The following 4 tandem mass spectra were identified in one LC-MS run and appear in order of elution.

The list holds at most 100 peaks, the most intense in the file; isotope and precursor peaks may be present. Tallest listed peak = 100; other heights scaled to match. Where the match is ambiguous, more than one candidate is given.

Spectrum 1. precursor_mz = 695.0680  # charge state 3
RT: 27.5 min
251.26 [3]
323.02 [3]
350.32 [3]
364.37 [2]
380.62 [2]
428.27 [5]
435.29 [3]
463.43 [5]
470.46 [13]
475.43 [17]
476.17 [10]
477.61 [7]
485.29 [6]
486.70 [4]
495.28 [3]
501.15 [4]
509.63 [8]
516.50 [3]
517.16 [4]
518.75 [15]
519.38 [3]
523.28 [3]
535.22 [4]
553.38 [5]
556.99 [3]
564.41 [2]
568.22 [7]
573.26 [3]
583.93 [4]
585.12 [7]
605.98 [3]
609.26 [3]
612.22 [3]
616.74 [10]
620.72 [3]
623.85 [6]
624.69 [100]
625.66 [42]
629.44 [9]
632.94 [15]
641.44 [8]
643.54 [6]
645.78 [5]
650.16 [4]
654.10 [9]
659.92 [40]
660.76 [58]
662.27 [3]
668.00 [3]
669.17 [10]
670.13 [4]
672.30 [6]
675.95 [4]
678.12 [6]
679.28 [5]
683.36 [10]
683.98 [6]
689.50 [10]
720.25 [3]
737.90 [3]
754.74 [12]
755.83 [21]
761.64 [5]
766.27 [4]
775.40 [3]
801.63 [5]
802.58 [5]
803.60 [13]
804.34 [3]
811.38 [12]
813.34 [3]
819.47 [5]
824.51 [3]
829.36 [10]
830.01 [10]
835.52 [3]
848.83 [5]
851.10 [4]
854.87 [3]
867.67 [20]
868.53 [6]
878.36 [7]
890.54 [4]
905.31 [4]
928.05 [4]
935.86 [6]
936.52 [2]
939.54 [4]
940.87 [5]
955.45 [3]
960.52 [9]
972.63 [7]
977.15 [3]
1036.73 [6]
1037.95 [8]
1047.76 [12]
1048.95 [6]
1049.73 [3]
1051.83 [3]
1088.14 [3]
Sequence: VLHLLKDEVPHGVAVEVTK - 99%
Precursor mass error: -0.7 ppm
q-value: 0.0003
Measured neutral mass: 2082.182 Da
Assigned peaks:
  476.17 y4
  939.54 y9
  470.46 y9^2
  1036.73 y10
  518.75 y10^2
  811.38 y15^2
  867.67 y16^2
  624.69 y17^3
  463.43 b4
  819.47 b7
  1047.76 b9
  641.44 b11^2
  629.44 y6-NH3
  660.76 b12-H2O^2
  754.74 y14^2 or b14^2
  960.52 b18-NH3^2 or b18-H2O^2
  1048.95 b9 isotope

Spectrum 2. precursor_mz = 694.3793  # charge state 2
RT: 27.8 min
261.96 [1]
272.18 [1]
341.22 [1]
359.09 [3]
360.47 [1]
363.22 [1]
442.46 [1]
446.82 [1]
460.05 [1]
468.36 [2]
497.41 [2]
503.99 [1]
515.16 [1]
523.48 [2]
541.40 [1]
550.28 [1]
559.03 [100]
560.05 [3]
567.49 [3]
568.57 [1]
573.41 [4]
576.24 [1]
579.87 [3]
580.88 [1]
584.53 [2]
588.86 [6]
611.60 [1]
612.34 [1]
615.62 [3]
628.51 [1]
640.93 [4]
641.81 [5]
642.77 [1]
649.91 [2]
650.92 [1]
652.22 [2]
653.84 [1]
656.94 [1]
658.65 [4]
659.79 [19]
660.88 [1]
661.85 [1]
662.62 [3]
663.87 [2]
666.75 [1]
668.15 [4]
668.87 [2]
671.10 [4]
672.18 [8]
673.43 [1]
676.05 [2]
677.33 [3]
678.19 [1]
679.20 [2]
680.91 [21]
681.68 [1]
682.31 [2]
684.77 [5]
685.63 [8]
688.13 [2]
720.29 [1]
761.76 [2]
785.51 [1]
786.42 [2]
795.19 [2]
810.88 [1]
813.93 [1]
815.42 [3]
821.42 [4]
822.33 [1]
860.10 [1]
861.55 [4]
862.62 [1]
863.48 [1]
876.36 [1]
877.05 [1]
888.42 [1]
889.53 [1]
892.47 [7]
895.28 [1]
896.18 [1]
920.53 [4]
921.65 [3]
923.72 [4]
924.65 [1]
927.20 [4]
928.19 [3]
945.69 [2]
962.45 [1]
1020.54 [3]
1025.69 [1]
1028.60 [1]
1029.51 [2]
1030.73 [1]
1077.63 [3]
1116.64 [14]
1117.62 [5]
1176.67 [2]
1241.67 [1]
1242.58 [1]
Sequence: TGIPVVTM(+15.99)PITDK - 99%
Precursor mass error: +0.9 ppm
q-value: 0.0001
Measured neutral mass: 1386.744 Da
Assigned peaks:
  573.41 y5
  821.42 y7
  920.53 y8
  1116.64 y10
  559.03 y10^2
  567.49 b6
  815.42 b8
  685.63 precursor-H2O^2
  568.57 b6 isotope
  822.33 y7 isotope
  921.65 y8 isotope
  1117.62 y10 isotope

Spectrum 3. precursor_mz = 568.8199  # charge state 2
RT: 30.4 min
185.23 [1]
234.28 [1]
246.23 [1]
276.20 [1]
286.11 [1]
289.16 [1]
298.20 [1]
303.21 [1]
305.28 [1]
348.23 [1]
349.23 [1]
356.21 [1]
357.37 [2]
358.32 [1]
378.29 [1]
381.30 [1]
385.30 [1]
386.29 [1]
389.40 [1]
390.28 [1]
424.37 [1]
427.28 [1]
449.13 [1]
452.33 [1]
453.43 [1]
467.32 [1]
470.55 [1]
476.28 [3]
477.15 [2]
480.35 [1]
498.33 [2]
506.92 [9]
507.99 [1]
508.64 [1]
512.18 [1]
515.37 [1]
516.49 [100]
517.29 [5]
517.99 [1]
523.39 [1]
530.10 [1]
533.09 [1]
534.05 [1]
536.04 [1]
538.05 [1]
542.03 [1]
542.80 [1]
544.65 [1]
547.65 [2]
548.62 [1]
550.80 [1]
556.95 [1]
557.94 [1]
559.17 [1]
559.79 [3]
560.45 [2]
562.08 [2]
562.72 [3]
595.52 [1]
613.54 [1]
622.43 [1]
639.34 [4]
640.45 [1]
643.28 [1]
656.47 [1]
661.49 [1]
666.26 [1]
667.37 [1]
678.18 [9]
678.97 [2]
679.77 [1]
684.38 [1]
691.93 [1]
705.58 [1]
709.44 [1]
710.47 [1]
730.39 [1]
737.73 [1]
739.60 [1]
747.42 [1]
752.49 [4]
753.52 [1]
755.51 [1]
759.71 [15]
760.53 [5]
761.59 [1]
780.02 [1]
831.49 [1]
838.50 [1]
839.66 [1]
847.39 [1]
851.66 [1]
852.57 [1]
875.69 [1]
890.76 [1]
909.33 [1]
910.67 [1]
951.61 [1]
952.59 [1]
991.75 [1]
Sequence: IGDVLYSITR - 90%
Precursor mass error: +1.3 ppm
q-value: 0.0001
Measured neutral mass: 1135.625 Da
Assigned peaks:
  476.28 y4
  639.34 y5
  752.49 y6
  498.33 b5
  559.79 precursor-H2O^2
  640.45 y5 isotope
  753.52 y6 isotope

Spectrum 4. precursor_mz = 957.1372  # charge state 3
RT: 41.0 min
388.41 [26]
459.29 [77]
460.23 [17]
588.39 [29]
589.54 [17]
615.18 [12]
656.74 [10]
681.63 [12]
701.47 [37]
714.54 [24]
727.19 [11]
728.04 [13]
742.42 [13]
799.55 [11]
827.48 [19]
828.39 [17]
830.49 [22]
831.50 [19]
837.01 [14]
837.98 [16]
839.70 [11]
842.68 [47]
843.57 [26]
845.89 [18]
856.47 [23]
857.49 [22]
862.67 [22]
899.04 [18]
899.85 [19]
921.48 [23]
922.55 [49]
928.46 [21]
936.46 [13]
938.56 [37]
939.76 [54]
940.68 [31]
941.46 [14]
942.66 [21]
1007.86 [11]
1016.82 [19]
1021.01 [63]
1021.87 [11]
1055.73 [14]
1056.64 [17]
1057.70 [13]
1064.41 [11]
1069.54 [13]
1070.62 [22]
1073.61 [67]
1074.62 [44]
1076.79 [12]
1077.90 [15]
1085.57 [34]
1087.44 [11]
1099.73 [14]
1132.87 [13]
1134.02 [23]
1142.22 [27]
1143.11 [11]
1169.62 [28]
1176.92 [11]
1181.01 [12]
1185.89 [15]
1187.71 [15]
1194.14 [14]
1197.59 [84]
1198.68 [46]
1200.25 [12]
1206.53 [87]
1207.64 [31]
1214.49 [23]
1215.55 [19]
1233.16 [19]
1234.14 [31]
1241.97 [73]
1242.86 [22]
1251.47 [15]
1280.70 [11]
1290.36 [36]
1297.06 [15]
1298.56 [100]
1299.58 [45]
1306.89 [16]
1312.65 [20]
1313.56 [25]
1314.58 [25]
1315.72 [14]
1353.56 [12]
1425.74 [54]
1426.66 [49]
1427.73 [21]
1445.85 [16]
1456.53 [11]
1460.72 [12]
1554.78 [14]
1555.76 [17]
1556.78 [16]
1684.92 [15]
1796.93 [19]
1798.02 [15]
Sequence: IQEIQDEVNQDIEELNEELEALQK - 99%
Precursor mass error: +0.7 ppm
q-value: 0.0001
Measured neutral mass: 2868.390 Da
Assigned peaks:
  388.41 y3
  459.29 y4
  588.39 y5
  701.47 y6
  830.49 y7
  1073.61 y9
  1315.72 y11
  837.01 y14^2
  1007.86 y17^2
  1314.58 y22^2
  856.47 b7
  1069.54 b9
  1197.59 b10
  1312.65 b11
  1425.74 b12
  1554.78 b13
  842.68 b14^2
  1796.93 b15
  899.04 b15^2
  1206.53 b20^2
  1241.97 b21^2
  1298.56 b22^2
  1169.62 y10-NH3 or a10
  460.23 y4 isotope
  1074.62 y9 isotope
  1198.68 b10 isotope
  1426.66 b12 isotope
  1798.02 b15 isotope

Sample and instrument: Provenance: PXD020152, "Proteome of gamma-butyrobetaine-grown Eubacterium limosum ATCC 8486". The sample derives from Eubacterium limosum. Proteome of Eubacterium limosum grown on gamma-butyrobetaine to identify enzymes for its demethylation. Four biological replicate cultures were analyzed; comparison to lactate-grown cells comes from earlier datasets. The sample: strain: ATCC 8486; genome: CP019962.1; material: cells; treatment: gamma-butyrobetaine as growth substrate; dose: 50 mM; medium: defined anaerobic low salt medium. The proteins underwent trypsin digestion. For these measurements the instrument was Orbitrap Fusion. Fragment m/z values are accurate only to about 0.5.